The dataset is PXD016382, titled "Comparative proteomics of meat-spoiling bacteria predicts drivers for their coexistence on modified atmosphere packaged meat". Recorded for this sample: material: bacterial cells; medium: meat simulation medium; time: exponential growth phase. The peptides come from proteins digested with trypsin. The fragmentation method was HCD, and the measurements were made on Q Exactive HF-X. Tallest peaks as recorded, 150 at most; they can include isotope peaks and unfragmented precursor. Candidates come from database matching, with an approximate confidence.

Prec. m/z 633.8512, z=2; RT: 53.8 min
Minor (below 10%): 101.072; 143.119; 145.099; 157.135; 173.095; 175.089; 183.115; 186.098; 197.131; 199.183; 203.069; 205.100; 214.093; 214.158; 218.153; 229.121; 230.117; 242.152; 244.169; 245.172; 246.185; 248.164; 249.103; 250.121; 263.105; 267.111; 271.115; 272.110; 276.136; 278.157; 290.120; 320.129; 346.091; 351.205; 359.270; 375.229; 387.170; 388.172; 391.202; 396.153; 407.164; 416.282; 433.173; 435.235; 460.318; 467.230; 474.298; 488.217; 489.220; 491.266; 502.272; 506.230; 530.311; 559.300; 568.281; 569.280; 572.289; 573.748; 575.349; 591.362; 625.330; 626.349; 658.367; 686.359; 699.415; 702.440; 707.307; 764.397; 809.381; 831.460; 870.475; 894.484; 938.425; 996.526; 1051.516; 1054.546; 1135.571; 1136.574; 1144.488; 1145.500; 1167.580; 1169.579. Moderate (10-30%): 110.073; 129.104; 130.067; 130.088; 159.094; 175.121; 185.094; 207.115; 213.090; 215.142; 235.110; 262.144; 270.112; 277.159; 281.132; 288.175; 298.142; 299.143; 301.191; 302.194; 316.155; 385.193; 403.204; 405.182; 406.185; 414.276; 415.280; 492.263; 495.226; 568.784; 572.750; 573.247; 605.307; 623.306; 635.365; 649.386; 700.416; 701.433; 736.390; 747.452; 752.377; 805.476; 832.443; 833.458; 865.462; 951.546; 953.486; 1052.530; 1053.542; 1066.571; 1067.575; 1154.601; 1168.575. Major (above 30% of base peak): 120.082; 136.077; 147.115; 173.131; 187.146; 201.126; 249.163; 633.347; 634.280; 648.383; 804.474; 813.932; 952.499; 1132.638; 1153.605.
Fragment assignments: 120.08: imm. F, 129.10: y1-H2O, 130.09: y1-NH3, 147.12: y1, 173.13: a2, 183.12: b2-H2O, 201.13: b2, 246.19: y2, 272.11: int. GMT-H2O, 290.12: int. GMT, 298.14: b3-H2O, 316.16: b3, 320.13: int. DFG, 359.27: y3, 403.20: int. GMTL, 407.16: int. SDFG, 460.32: y4, 591.36: y5, 625.33: precursor-NH3(2+), 648.38: y6, 649.39: y6+i, 747.45: y7, 804.47: y8, 805.48: y8+i, 951.55: y9, 1066.57: y10, 1067.58: y10+i, 1153.61: y11, 1154.60: y11+i
Top candidate: ISDFGVGMTLVK
Conf.: very high, 99%
Modified residues: none | Chemical formula: C57H95N13O17S | Calculated mass: 1265.6690 Da | Share of listed intensity explained: 27% | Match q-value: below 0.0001 | Measured neutral mass: 1265.688 Da | Order taken from the database: none